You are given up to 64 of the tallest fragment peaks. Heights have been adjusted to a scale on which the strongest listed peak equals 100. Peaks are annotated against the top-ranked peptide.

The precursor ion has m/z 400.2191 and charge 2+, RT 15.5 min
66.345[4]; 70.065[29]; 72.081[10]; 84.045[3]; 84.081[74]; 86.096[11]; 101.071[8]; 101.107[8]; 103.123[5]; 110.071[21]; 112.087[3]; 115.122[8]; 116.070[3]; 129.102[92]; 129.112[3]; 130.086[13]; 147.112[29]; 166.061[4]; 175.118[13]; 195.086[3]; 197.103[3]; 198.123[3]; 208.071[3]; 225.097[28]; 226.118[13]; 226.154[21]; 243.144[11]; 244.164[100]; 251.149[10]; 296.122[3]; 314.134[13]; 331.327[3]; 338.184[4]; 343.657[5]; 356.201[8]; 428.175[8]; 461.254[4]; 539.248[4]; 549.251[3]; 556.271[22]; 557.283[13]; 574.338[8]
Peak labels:
244.164  y2
129.102  y1-H2O
84.081  Imm-K-NH3
147.112  y1
70.065  Imm-P
556.271  b5
226.154  y2-H2O
226.118  b2-NH3
314.134  PTD internal
130.086  y1-NH3
243.144  b2
428.175  NPTD internal
101.107  a1
539.248  b5-NH3
296.122  PTD-H2O internal
Proposed sequence: KNPTDPK [0.80]; or something unlisted [0.20]

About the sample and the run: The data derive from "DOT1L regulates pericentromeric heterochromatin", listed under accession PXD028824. The material is from Mus musculus. Conditions of this sample: material: embryonic stem cells. Protease: trypsin. MS/MS acquired on Q Exactive Plus.